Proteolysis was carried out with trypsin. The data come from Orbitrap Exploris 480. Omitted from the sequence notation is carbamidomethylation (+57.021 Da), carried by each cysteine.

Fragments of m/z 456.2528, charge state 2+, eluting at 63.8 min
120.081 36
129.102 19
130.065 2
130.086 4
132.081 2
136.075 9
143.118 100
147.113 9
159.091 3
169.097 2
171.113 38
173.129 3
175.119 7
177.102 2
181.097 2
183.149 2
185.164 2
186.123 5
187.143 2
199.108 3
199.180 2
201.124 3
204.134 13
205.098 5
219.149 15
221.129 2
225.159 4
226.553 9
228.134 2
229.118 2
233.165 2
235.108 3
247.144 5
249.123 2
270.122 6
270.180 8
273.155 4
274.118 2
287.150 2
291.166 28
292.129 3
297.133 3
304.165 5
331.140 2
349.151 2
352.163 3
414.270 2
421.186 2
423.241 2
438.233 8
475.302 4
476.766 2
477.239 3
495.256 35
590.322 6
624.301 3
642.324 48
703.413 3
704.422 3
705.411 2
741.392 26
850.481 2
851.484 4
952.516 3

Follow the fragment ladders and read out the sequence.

Charge 2+ and m/z 456.2528 put the neutral mass of the precursor at 910.491 Da.

y ions in order from the C-terminus, measured from water plus a proton (19.018):
y1 147.113: +128.095 = K
y2 204.134: +57.021 = G
y3 291.166: +87.032 = S
y4 438.233: +147.067 = F
y5 495.256: +57.023 = G
y6 642.324: +147.068 = F
y7 741.392: +99.068 = V
From the final y ion to the whole peptide (MH+): 170.11 = perhaps A + V, or G + L/I (order unknown)

b series (read from the N-terminus; start 1.007, a proton):
b2 171.113: +170.106 = perhaps A + V, or G + L/I (order unknown)
b3 270.180: +99.067 = V

What the steps support is <gap 170.106>VFGFSGK; they leave the rest open.

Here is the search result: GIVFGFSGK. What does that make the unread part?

GI accounts for the 170.106 gap (calc. 170.106).
Its calculated mass is 910.491 Da, and the precursor gives 910.491.

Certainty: confident, 99%
Annotation: 147.113 y1, 204.134 y2, 291.166 y3, 438.233 y4, 495.256 y5, 642.324 y6, 741.392 y7, 171.113 b2, 270.180 b3, 129.102 y1-18, 130.086 y1-17, 186.123 y2-18, 273.155 y3-18, 143.118 a2, 177.102 internal FG-28, 205.098 internal FG, 219.149 internal VF-28, 235.108 internal FS, 247.144 internal VF, 274.118 internal GFS-18, 292.129 internal GFS, 304.165 internal VFG, 349.151 internal GFSG, 352.163 internal FGF, 120.081 imm(F)